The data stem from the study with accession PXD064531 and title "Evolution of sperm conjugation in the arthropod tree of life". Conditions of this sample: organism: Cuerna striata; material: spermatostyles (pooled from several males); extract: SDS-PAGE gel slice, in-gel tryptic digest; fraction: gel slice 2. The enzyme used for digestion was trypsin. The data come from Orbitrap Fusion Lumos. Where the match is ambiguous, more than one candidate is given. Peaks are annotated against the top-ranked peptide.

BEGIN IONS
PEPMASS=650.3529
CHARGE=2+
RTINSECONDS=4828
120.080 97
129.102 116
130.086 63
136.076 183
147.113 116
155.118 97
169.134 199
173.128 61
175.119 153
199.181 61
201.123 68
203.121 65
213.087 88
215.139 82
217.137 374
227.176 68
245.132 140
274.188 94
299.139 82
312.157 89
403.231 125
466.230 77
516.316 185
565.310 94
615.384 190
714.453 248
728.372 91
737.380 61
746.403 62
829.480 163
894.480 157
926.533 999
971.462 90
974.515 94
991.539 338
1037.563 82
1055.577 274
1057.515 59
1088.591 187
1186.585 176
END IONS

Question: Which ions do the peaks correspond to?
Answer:
  175.119 y(1)
  213.087 int PD
  217.137 a(2)
  245.132 b(2)
  274.188 y(2)
  312.157 int PDV
  403.231 y(3)
  516.316 y(4)
  615.384 y(5)
  714.453 y(6)
  829.480 y(7)
  926.533 y(8)
  1037.563 y(9)-H2O
  1055.577 y(9)

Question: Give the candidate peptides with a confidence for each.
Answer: IMEPDVVIEVR
Certainty: 99%

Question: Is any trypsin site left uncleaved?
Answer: None present.

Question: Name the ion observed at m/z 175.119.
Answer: That peak, m/z 175.119, is y(1): the last residue (R), charge 1+.

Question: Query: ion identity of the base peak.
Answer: m/z 926.533 is assigned as y(8), that is, the last 8 residues (PDVVIEVR), charge 1+.